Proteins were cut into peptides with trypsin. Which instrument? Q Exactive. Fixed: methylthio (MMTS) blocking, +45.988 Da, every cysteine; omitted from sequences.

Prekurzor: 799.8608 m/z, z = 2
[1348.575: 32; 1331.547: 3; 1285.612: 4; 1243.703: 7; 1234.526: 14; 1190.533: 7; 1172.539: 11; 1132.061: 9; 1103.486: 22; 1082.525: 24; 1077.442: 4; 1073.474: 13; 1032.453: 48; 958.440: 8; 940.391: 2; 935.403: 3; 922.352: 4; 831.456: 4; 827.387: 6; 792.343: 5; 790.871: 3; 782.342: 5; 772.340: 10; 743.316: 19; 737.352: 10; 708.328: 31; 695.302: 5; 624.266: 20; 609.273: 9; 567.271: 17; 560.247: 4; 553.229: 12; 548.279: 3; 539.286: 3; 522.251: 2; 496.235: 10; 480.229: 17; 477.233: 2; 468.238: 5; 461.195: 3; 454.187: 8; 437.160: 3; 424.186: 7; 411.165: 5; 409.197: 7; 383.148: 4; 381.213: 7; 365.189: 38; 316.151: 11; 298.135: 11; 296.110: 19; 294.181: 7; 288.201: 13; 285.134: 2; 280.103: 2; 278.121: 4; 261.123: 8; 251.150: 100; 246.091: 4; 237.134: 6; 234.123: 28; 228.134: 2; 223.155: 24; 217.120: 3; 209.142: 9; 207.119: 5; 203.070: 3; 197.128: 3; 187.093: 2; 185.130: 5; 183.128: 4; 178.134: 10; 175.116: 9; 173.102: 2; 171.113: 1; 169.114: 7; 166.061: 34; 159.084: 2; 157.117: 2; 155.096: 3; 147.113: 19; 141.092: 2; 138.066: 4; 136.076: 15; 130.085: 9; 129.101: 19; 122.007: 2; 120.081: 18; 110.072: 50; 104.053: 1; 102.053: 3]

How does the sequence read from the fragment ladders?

Taking the precursor at m/z 799.8608 with its charge of 2+, we get a neutral mass of 1597.707 Da.

The y ions, taken from the C-terminus, build up from water plus a proton (19.018):
y1 147.113: +128.095 = K
y2 296.110: +148.997 = C(+45.99)
y3 409.197: +113.087 = L/I
y4 480.229: +71.032 = A
y5 609.273: +129.044 = E
y6 772.340: +163.067 = Y
y7 935.403: +163.063 = Y
y8 1032.453: +97.050 = P
y9 1103.486: +71.033 = A
y10 1234.526: +131.040 = M
y11 1348.575: +114.049 = N
From the last y ion to the whole peptide (MH+): 250.14 = a gap consistent with H + L/I

Beginning at a proton (1.007), read the b ions from the N-terminus:
b2 251.150: +250.143 = a gap consistent with H + L/I
b3 365.189: +114.039 = N
b4 496.235: +131.046 = M
b5 567.271: +71.036 = A
b7 827.387: +260.116 = a gap consistent with L/I + M(+15.99), or P + Y
b? 1190.533: +363.146 = a stretch that the mass alone does not identify
From the last b ion up to MH+ less water: 390.17 = a stretch that the mass alone does not identify

These singly charged ions give only part of the sequence: (250.143 Da)NMAPYYEALCK. Any L could be I.

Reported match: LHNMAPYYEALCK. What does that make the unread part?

250.143: LH, 250.143 by calculation
Total: 1597.709 Da calculated, 1597.707 Da from the precursor.

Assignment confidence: near certain
Peak identities:
104.053 → imm. M
110.072 → imm. H
129.101 → y1-H2O
130.085 → y1-NH3
136.076 → imm. Y
147.113 → y1
185.130 → internal AL
223.155 → a2
246.091 → internal NM
251.150 → b2
261.123 → internal PY
296.110 → y2
365.189 → b3
383.148 → internal HNM
409.197 → y3
424.186 → internal PYY
454.187 → internal HNMA
468.238 → a4
477.233 → internal YEAL
480.229 → y4
496.235 → b4
553.229 → internal PYYE
560.247 → b9²⁺
567.271 → b5
609.273 → y5
624.266 → internal PYYEA
737.352 → internal PYYEAL
743.316 → y12²⁺
772.340 → y6
790.871 → precursor-H2O²⁺
827.387 → b7
935.403 → y7
1032.453 → y8
1103.486 → y9
1172.539 → b10-H2O
1190.533 → b10
1234.526 → y10
1285.612 → b11-H2O
1331.547 → y11-NH3
1348.575 → y11